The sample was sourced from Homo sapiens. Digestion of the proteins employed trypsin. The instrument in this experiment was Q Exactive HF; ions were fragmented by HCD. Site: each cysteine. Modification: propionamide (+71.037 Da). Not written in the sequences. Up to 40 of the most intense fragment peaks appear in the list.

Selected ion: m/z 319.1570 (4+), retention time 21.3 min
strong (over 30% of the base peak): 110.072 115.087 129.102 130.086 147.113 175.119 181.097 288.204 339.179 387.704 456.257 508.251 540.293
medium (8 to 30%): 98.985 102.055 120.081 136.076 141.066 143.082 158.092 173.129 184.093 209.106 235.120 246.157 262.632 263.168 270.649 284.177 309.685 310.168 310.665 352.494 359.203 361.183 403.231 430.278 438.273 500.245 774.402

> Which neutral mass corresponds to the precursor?
Evaluating 4 × (m/z − 1.00728) gives 1272.599 Da.

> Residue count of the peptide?
Its length is 11 residues.

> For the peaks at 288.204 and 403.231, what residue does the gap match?
Observed difference: 115.027. Matching residue: aspartate (D). Residue mass: 115.027.

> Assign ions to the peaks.
  175.119 y1
  288.204 y2
  403.231 y3
  540.293 y4
  270.649 y4^2
  339.179 y5^2
  774.402 y6
  387.704 y6^2
  143.082 b2
  158.092 y1-17
  500.245 y8-18^2
  115.087 a2
  235.120 internal PH
  102.055 immonium E
  110.072 immonium H

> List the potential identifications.
AANENPHHDIR (secure, 99%)

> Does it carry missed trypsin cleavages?
Missed cleavages: none.